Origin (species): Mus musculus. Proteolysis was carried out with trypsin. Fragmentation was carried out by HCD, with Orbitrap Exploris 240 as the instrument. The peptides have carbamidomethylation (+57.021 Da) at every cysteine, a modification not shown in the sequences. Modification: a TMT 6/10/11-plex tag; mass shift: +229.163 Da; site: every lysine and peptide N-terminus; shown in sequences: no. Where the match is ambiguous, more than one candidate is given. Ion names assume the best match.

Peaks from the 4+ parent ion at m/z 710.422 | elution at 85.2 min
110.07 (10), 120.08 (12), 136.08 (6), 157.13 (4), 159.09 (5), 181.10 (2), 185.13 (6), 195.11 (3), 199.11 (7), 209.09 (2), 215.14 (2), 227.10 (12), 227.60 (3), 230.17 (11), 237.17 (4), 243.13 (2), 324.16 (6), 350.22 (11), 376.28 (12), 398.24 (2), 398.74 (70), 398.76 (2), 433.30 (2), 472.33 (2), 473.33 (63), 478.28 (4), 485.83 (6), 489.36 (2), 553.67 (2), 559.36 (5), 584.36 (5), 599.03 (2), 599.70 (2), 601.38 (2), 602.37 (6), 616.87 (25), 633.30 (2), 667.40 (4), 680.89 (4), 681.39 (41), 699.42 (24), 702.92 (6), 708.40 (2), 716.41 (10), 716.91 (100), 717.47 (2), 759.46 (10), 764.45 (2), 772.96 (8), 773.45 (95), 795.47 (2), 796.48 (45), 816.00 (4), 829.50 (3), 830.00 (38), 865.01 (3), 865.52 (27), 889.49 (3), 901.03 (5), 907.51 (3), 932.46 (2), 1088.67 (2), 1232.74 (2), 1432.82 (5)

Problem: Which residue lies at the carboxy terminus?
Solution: K (lysine).

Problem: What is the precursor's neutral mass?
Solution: Using (m/z − 1.00728) × 4, the mass is 2837.659 Da.

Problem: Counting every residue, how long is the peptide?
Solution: Residue count: 20.

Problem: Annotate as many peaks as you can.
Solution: 376.28 [y1 +K], 473.33 [y2 +P], 237.17 [y2++], 602.37 [y3 +E], 699.42 [y4 +P], 350.22 [y4++], 796.48 [y5 +P], 398.74 [y5++], 485.83 [b5++], 559.36 [b6++ +F], 1232.74 [b7 +D], 616.87 [b7++], 681.39 [b8++ +E], 1432.82 [b9 +A], 716.91 [b9++], 773.45 [b10++ +I], 830.00 [b11++ +L], 865.52 [b12++ +A], 901.03 [b13++ +A], 584.36 [y3-H2O], 907.51 [y6-H2O], 708.40 [b9-NH3++], 764.45 [b10-H2O++], 157.13 [internal AI-CO], 185.13 [internal AI], 195.11 [internal PP], 199.11 [internal EP-CO], 209.09 [internal EP-H2O], 215.14 [internal LE-CO], 227.10 [internal EP], 243.13 [internal LE], 324.16 [internal EPP], 120.08 [imm(F)], 230.17 [intact tag]

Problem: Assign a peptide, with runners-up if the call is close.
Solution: GLKNVFDEAILAALEPPEPK, probability 99%

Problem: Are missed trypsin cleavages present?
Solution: missed=1; after K3.

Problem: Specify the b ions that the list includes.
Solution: b5, b6, b7, b8, b9, b10, b11, b12 and b13.

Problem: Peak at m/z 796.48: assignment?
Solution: Peak m/z 796.48 -> y5: the last 5 residues (PPEPK), charge 1+.

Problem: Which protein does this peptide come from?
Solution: Cell division control protein 42 homolog (Cdc42, P60766), residues 164 to 183.